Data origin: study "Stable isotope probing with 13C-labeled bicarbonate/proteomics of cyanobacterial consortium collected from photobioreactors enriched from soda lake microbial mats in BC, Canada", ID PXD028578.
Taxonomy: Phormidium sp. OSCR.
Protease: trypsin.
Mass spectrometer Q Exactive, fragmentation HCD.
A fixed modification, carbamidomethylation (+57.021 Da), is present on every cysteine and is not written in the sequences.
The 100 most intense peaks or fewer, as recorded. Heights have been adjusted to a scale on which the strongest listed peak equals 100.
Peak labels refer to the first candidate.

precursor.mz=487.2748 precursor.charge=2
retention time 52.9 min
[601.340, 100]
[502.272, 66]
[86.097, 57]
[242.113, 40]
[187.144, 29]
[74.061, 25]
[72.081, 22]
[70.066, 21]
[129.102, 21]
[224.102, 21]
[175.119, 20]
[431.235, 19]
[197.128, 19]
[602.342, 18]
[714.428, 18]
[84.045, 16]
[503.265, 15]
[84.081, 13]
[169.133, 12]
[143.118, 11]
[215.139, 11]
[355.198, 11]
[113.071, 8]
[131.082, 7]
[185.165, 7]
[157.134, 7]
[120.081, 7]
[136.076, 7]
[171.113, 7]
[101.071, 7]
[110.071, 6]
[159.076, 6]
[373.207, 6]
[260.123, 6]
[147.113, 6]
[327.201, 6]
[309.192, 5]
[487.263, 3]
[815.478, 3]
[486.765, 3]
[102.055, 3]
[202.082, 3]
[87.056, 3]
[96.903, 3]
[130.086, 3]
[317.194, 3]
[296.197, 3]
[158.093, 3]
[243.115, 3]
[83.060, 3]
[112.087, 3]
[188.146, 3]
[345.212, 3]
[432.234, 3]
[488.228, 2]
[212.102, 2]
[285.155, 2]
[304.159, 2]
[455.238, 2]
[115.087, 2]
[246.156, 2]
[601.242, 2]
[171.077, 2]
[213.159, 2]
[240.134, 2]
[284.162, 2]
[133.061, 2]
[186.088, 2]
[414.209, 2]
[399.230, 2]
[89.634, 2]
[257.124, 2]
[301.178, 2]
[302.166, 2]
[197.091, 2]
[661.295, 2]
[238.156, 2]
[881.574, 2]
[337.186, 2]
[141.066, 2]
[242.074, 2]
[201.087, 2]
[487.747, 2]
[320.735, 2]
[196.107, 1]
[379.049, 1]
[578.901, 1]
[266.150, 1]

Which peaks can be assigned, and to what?
imm(V) at 72.081, imm(T) at 74.061, imm(L/I) at 86.097, imm(N) at 87.056, imm(R-NH3) at 112.087, a2 at 131.082, b2-H2O at 141.066, internal VA-CO at 143.118, y1-NH3 at 158.093, b2 at 159.076, internal VA at 171.113, y1 at 175.119, internal IV-CO at 185.165, internal AN at 186.088, internal TI-CO at 187.144, internal TI-CO isotope at 188.146, internal TI-H2O at 197.128, internal IV at 213.159, internal TI at 215.139, b3-H2O at 242.113, b3-H2O isotope at 243.115, y2 at 246.156, internal ANA at 257.124, b3 at 260.123, internal VAN at 285.155, y6^2 at 301.178, y3 at 317.194, a4 at 345.212, b4-H2O at 355.198, b4 at 373.207, y8-H2O^2 at 399.230, y4-NH3 at 414.209, y4 at 431.235, y5 at 502.272, y6 at 601.340, y6 isotope at 602.342, y7 at 714.428, y8 at 815.478

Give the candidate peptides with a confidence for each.
ASTIVANAAR - 0.99